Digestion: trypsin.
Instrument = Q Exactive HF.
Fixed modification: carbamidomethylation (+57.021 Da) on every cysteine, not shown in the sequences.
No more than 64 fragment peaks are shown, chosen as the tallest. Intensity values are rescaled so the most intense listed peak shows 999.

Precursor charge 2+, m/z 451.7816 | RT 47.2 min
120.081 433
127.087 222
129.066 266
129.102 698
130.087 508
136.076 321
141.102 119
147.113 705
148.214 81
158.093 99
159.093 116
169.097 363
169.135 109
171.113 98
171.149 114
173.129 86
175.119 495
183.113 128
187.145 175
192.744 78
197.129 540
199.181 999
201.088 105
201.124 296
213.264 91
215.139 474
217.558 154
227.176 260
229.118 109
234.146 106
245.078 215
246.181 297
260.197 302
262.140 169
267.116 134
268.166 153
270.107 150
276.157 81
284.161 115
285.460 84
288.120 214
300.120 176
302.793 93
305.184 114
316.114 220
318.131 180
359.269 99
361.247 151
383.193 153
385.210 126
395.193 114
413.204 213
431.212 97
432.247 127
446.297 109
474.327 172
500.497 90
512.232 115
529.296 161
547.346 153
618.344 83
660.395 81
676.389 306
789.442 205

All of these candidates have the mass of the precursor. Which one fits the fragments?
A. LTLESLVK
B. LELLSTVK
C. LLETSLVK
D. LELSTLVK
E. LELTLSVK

C, i.e. LLETSLVK. Match counts for b and y ions: 5 for A, 3 for B, 7 for C, 4 for D and 4 for E.

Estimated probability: 0.99
Assignments:
mz,ion
199.181,a2
147.113,y1
129.102,y1-H2O
130.087,y1-NH3
215.139,y4-NH3^2+
676.389,y6
246.181,y2
227.176,b2
318.131,internal-ETS
300.120,internal-ETS-H2O
547.346,y5
446.297,y4
359.269,y3
431.212,internal-LETS